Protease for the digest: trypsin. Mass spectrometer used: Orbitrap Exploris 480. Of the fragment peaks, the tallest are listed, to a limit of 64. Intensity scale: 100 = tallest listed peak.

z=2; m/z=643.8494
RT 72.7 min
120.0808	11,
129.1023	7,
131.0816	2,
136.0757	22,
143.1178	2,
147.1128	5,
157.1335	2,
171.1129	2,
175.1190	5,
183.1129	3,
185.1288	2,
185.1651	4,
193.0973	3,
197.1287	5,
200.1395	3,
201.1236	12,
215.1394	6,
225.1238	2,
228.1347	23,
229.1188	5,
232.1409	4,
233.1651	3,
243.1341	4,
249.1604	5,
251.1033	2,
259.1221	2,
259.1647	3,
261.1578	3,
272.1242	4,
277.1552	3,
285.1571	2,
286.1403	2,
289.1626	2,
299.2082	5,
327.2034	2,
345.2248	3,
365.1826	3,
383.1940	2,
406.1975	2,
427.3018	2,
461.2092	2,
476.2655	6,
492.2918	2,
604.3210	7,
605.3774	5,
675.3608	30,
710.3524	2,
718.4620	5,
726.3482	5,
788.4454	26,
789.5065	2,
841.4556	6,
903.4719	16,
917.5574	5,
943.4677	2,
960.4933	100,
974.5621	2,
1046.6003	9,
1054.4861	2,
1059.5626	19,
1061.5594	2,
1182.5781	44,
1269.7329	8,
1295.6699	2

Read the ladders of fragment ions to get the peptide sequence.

The precursor at m/z 643.8494 with charge 2+ has a neutral mass of 1285.684 Da.

The y series goes from the C-terminus, and its starting value is water plus a proton (19.018):
y1 175.1190: +156.1012 = R
y2 232.1409: +57.0219 = G
y3 345.2248: +113.0839 = L/I
y4 476.2655: +131.0407 = M
y5 604.3210: +128.0555 = Q
y6 675.3608: +71.0398 = A
y7 788.4454: +113.0846 = L/I
y8 903.4719: +115.0265 = D
y9 960.4933: +57.0214 = G
y10 1059.5626: +99.0693 = V
Delta mass, final y ion to intact peptide (MH+): 227.13 = a gap (could be A + R, or L/I + N, or Q + V, in either order)

b series, N-terminal end first, starting from the mass of a proton (1.007):
b 228.1347: +227.1274 = a gap (could be A + R, or L/I + N, or Q + V, in either order)
b 327.2034: +99.0687 = V

Partial sequence: <227.1274>VGDLAQMLGR. L is written for L/I.

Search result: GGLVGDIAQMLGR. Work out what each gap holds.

227.1274 = GGL (calculated 227.127)
Whole peptide: calculated 1285.681 Da, measured 1285.684.

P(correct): 99%
Explained peaks: {"143.1178": "int(GL-CO)", "157.1335": "int(IA-CO)", "171.1129": "int(GL)", "175.1190": "y1", "185.1288": "int(IA)", "200.1395": "a3", "201.1236": "int(DI-CO)", "228.1347": "b3", "229.1188": "int(DI)", "232.1409": "y2", "272.1242": "int(VGD)", "286.1403": "int(GDI)", "299.2082": "a4", "327.2034": "b4", "345.2248": "y3", "476.2655": "y4", "604.3210": "y5", "675.3608": "y6", "788.4454": "y7", "903.4719": "y8", "943.4677": "y9-NH3", "960.4933": "y9", "1059.5626": "y10"}